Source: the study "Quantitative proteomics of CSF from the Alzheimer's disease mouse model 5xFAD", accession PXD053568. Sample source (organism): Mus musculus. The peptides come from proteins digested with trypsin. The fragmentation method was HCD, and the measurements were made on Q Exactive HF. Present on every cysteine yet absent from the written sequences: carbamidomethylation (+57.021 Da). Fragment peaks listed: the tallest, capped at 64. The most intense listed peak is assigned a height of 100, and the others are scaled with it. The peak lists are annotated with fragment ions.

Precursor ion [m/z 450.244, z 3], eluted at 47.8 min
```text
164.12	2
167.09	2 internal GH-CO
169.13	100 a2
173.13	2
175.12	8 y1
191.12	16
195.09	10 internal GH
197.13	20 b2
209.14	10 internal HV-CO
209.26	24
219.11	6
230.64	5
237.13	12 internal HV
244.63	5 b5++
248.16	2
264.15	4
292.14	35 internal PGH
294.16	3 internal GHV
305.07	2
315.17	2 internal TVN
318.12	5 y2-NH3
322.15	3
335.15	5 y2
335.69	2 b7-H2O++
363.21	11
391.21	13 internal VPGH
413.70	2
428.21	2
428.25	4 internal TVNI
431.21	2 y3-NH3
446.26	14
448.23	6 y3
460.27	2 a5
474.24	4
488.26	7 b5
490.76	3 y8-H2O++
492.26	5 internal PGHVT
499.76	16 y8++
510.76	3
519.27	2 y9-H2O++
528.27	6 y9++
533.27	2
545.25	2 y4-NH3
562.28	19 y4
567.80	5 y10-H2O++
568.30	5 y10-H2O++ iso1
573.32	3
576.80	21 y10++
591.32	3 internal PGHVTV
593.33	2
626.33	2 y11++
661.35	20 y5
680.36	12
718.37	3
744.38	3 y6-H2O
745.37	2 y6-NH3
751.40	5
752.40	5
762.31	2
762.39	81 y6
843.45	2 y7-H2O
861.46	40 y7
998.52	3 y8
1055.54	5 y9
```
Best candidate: PVPGHVTVNICR
Estimated confidence: 99%
Alternative assignments: none close
Molecular formula: C58H97N19O16S | Calculated monoisotopic mass: 1347.7081 Da | Intensity explained: 79% | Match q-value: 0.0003 | Species: Mus musculus